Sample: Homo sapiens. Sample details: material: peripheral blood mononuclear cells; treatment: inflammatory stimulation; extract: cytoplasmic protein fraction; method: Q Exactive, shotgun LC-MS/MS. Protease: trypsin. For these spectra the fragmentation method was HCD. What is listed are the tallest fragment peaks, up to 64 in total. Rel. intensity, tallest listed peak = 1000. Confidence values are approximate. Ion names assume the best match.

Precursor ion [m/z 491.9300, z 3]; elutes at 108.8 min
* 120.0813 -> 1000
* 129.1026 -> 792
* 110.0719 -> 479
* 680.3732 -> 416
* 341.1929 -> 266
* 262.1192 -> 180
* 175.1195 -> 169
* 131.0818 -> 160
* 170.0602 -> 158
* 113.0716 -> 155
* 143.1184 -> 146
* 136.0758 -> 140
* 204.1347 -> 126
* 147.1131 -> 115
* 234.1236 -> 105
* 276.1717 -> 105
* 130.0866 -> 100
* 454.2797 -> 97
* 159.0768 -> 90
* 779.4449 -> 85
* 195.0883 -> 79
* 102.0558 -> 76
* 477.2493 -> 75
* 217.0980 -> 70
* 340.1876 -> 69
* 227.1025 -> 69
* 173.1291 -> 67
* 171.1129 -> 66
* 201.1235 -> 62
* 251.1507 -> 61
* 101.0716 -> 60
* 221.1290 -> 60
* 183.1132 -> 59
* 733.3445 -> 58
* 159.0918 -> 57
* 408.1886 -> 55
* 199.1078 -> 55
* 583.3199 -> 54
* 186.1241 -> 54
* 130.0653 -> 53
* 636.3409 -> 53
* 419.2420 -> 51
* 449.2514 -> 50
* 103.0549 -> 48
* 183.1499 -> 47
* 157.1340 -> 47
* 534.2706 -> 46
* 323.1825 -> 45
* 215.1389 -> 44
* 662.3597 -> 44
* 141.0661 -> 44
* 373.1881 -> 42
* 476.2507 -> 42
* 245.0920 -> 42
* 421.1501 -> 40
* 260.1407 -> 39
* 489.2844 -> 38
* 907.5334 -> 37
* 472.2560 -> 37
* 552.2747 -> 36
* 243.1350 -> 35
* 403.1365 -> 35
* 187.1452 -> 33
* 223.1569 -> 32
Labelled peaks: 102.0558 Imm-E; 110.0719 Imm-H; 120.0813 Imm-F; 129.1026 y1-18; 130.0866 y1-17; 131.0818 a2; 141.0661 b2-18; 147.1131 y1; 159.0768 b2; 186.1241 y2-18; 195.0883 int. HG; 199.1078 int. PE-28; 204.1347 y2; 215.1389 int. EL-28; 223.1569 int. LH-28; 227.1025 int. PE; 234.1236 int. FN-28; 243.1350 int. EL; 251.1507 int. LH; 262.1192 int. FN; 276.1717 int. FK; 323.1825 y3-18; 340.1876 int. PEL; 341.1929 y3; 454.2797 y4; 477.2493 int. PELH; 489.2844 int. NFKV; 534.2706 int. PELHG; 583.3199 y5; 662.3597 y6-18; 680.3732 y6; 779.4449 y7; 907.5334 y8
Assignment: GTFNFKVPELHGK
Confidence: 90%
Theoretical neutral mass: 1472.7776 Da | Share of listed intensity explained: 71% | Source protein: Embigin (EMB, Q6PCB8) | Residues: 152-164 | Taxon: Homo sapiens | Observed mass: 1472.768 Da | Residues whose order the peaks leave open: G1-T2, F3-F5